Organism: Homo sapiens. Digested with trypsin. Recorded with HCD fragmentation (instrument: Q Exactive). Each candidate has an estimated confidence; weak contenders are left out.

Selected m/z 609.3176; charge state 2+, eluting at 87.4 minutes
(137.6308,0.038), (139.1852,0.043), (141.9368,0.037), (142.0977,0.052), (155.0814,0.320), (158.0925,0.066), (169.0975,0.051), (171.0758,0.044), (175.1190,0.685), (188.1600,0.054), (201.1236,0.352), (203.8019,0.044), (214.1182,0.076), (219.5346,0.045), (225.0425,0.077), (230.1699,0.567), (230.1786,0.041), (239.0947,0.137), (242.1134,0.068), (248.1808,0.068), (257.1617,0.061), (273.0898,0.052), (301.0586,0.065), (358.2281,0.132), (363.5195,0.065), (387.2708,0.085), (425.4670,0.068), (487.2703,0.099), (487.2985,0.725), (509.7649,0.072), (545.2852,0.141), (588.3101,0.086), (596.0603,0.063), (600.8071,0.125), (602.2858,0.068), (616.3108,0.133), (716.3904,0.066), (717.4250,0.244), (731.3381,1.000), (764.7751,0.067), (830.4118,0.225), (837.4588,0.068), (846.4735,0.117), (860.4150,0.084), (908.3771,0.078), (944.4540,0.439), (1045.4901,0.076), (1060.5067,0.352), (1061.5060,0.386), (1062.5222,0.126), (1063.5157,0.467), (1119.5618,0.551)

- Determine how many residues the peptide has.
  Length: 8 residues.

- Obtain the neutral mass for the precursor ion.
  1216.621 Da, which is the difference m/z − 1.00728 multiplied by 2.

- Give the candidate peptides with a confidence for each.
  (+229.16)-QEEDVNVR (confidence 0.99)

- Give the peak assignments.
  175.1190 (y1), 487.2985 (y4), 860.4150 (y7), 358.2281 (b1), 487.2703 (b2), 616.3108 (b3), 731.3381 (b4), 830.4118 (b5), 944.4540 (b6), 158.0925 (y1-NH3), 257.1617 (y2-NH3), 588.3101 (a3), 600.8071 (parent-NH3(2+)), 214.1182 (int VN), 230.1699 (tag ion)

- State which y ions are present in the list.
  y1, y4 and y7.

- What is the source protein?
  Nibrin (NBN, O60934), residues 583 to 590.

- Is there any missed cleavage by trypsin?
  Zero missed sites.